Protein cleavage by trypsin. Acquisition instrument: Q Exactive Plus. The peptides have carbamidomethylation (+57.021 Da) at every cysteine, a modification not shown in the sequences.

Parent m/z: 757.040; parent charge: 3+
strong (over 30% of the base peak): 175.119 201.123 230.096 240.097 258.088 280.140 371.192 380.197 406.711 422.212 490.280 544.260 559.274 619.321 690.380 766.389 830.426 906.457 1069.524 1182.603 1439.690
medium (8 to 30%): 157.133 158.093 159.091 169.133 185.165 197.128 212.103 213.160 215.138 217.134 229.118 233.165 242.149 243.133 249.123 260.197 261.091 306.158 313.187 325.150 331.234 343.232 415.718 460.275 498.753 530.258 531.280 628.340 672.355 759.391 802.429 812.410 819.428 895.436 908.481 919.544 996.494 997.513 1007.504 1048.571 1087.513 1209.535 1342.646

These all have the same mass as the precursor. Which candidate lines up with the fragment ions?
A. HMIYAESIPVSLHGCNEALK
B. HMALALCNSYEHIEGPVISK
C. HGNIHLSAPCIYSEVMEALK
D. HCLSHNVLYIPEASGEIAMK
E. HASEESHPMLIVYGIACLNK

Choose C, HGNIHLSAPCIYSEVMEALK. b and y ions that find a matching peak: 3 for A, 1 for B, 20 for C, 2 for D and 0 for E.

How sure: secure, 99%
Peak identities:
internal-LS: 201.12
internal-EV: 229.12
internal-PC-CO: 230.10
internal-PC: 258.09
y2: 260.20
internal-ME: 261.09
b5++: 280.14
y3: 331.23
b7-H2O++: 371.19
b7++: 380.20
b8-H2O++: 406.71
b8++: 415.72
b4: 422.21
y4: 460.28
a5: 531.28
b10++: 544.26
b5: 559.27
b6: 672.36
y6: 690.38
b7: 759.39
a8: 802.43
b8-H2O: 812.41
y7: 819.43
b8: 830.43
y8: 906.46
y9: 1069.52
b10: 1087.51
y10: 1182.60
y11: 1342.65
y12: 1439.69